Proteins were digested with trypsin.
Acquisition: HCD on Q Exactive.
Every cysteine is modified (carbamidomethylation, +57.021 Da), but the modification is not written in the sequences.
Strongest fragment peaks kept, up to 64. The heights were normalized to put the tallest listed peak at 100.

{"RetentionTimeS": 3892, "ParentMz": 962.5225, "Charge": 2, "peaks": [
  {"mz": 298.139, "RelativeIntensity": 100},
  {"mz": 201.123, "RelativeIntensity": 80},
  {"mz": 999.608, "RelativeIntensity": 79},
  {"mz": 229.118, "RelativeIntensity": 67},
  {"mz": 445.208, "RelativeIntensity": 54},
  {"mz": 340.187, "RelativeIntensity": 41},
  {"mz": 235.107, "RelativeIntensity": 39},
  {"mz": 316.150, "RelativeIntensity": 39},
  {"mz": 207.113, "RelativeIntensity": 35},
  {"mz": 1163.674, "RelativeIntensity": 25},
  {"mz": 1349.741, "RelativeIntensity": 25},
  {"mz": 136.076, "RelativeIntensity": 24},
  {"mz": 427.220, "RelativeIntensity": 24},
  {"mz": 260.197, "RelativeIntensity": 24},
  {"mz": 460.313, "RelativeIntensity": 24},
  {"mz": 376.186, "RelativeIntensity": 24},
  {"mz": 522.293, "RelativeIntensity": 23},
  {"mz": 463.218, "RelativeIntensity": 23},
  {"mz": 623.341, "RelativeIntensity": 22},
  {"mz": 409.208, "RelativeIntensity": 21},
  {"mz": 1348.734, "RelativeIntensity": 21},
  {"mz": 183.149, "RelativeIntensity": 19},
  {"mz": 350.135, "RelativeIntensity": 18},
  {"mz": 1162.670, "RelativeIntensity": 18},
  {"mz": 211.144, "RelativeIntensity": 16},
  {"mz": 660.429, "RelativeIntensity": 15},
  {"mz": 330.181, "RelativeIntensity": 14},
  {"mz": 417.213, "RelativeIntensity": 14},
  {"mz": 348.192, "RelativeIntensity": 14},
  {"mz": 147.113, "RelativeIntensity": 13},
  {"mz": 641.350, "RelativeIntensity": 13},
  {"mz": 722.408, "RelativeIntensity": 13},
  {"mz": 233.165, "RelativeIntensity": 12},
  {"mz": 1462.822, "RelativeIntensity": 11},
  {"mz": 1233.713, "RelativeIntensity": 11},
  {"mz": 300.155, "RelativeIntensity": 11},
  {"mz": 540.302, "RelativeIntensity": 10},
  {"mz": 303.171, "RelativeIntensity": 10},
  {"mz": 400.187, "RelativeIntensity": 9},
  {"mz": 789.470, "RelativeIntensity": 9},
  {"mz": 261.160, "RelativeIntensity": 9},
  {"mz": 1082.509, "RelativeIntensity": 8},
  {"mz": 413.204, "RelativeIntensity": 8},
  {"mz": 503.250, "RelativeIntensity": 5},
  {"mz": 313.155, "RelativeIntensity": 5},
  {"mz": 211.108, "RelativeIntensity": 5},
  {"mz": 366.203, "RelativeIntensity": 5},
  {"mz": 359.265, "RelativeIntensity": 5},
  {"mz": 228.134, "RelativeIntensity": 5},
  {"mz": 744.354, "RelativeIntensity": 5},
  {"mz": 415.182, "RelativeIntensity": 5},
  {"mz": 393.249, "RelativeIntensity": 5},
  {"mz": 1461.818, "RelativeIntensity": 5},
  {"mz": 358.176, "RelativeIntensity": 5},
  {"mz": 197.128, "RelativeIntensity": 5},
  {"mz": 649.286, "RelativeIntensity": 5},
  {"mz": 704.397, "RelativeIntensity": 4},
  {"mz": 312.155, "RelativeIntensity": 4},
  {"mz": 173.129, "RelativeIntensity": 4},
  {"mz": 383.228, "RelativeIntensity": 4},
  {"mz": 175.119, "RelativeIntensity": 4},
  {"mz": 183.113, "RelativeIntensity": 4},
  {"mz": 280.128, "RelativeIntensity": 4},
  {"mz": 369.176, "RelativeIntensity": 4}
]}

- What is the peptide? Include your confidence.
  1. DLSFLDAYPIESITVLK - 0.99

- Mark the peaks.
  147.113: y1, 260.197: y2, 359.265: y3, 460.313: y4, 660.429: y6, 789.470: y7, 999.608: y9, 1162.670: y10, 1233.713: y11, 1348.734: y12, 1461.818: y13, 229.118: b2, 316.150: b3, 463.218: b4, 722.408: y13-H2O++, 211.108: b2-H2O, 298.139: b3-H2O, 445.208: b4-H2O, 744.354: b7-H2O, 201.123: a2, 183.149: int PI-CO, 207.113: int SF-CO, 211.144: int PI, 233.165: int FL-CO, 235.107: int SF, 261.160: int FL, 300.155: int LDA, 330.181: int LSF-H2O, 340.187: int PIE, 348.192: int LSF, 350.135: int DAY, 376.186: int FLD, 427.220: int PIES, 503.250: int YPIE, 540.302: int PIESI, 641.350: int PIESIT, 136.076: imm Y, 1163.674: y10 isotope, 1349.741: y12 isotope

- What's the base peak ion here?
  The ion b3-H2O accounts for m/z 298.139: the first 3 residues (DLS), charge 1+ after loss of water.

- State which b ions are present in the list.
  b2, b3 and b4.